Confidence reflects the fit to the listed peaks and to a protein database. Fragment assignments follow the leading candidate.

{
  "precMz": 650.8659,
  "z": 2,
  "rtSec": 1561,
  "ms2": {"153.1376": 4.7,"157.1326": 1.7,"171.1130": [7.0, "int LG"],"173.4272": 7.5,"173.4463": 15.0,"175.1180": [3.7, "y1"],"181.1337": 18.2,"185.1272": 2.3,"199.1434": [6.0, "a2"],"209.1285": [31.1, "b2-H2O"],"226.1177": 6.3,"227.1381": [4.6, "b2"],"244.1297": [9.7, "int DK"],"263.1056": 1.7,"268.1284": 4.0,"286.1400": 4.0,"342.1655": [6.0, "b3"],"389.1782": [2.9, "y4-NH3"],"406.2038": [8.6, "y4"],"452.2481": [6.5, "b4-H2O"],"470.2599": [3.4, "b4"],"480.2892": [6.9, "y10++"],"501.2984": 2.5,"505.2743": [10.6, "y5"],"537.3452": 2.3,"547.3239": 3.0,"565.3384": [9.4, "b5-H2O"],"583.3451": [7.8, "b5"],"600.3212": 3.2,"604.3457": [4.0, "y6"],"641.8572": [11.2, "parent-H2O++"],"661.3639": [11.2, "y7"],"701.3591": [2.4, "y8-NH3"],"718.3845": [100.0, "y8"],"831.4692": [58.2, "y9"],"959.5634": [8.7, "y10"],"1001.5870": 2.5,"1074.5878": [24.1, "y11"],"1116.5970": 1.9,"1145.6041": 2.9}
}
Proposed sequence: [+42.0106]-LADKLGGVVGSSR
P(correct): 80%
Alternatives: something unlisted - 20%

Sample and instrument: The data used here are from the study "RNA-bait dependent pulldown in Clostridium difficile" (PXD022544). organism=Clostridioides difficile 630. Recorded for this sample: strain: 630; material: cell lysate; extract: RNA-bait pull-down eluate (streptavidin beads). enzyme=trypsin. Acquisition details: instrument Orbitrap Fusion, fragmentation HCD.